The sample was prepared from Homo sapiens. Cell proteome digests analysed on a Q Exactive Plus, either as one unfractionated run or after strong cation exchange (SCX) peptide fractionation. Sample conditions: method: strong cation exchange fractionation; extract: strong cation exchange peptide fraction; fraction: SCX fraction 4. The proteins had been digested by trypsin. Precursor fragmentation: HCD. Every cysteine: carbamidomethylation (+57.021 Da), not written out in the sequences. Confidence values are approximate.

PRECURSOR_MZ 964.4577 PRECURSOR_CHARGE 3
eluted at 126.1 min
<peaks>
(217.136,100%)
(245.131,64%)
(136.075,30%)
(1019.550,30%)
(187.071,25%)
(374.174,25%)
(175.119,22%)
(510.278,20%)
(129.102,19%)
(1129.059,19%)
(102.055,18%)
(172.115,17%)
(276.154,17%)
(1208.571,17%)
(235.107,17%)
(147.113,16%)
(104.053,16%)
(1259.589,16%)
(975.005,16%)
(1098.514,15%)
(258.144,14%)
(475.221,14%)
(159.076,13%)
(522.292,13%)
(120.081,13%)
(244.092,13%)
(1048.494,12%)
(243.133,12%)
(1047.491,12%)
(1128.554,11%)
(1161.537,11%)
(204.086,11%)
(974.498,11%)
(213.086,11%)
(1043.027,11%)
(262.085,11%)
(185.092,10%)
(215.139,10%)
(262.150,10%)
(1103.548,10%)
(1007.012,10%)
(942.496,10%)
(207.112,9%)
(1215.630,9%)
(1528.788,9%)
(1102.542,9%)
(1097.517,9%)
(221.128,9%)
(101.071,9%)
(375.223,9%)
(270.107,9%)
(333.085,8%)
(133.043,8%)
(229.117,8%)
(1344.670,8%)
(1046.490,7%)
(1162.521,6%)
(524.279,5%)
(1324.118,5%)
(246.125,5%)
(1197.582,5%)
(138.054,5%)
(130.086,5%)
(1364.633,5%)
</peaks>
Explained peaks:
ion	m/z
y1 +K	147.113
y2 +E	276.154
y3 +V	375.223
y4 +F	522.292
y9	1102.542
y10 +L	1215.630
y11 +E	1344.670
y13 +AL	1528.788
y16^2 +NQL	942.496
y17^2 +E	1007.012
y20^2 +GDA	1128.554
y21^2 +C	1208.571
b2 +ML	245.131
b3 +E	374.174
b4 +T	475.221
y1-H2O	129.102
y1-NH3	130.086
y2-H2O	258.144
a2	217.136
DA-CO internal	159.076
DA internal	187.071
LE-CO internal	215.139
EV internal	229.117
LE internal	243.133
EN internal	244.092
TC internal	262.085
CGD internal	333.085
Q immonium	101.071
E immonium	102.055
M immonium	104.053
F immonium	120.081
C(cam) immonium	133.043
y9 M+1	1103.548
y20^2 M+1	1129.059
Plausible peptides:
1) MLETCGDAENQLALELSQHEVFVEK isolated at M+1 - strong, 90%
Modifications: only the fixed ones
Matched intensity: 61%
Bonds covered: 14 of 24
From protein: Rho GTPase-activating protein 17 (ARHGAP17, Q68EM7)
Residues: 93-117
Organism: Homo sapiens